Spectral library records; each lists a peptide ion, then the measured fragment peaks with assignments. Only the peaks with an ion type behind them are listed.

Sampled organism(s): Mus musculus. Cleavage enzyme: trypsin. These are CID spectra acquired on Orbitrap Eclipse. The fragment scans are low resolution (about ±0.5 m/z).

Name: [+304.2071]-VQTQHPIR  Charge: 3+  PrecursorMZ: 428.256
385.4/100 [y3]
386.4/10 [y3 M+1]
404.4/26 [b1]
422.4/64 [precursor-H2O^3]
449.8/33 [b5^2]
522.4/62 [y4]
523.6/20 [y4 M+1]
532.5/42 [b2]
554.8/30 [b7^2]
633.4/19 [b3]
650.3/12 [y5]
751.5/10 [y6]
761.5/42 [b4]
762.5/6 [b4 M+1]
Certainty: confident

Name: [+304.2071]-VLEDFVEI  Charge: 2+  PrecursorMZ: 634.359
243.1/20 [y2-H2O]
261.1/15 [y2]
360.3/3 [y3]
376.2/3 [a1]
625.5/4 [precursor-H2O^2]
646.5/4 [b3]
761.5/9 [b4]
908.6/37 [b5]
1007.6/100 [b6]
1008.6/10 [b6 M+1]
1136.6/18 [b7]
Certainty: confident

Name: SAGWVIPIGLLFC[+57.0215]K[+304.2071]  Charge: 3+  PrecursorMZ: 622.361
306.2/18 [y2^2]
379.8/59 [y3^2]
434.2/10 [y1-NH3]
436.3/11 [y4^2]
451.5/88 [y1]
483.4/16 [b5-H2O]
501.3/20 [b5]
554.4/55 [b11^2]
596.3/38 [b6-H2O]
597.3/20 [b6-H2O M+1]
614.3/62 [b6]
683.2/100 [y9^2]
708.0/22 [b13^2]
732.9/20 [y10^2]
758.4/51 [y3]
759.4/16 [y3 M+1]
825.8/16 [y11^2]
871.5/15 [y4]
872.4/10 [y4 M+1]
994.6/14 [b10]
1107.5/25 [b11]
Certainty: confident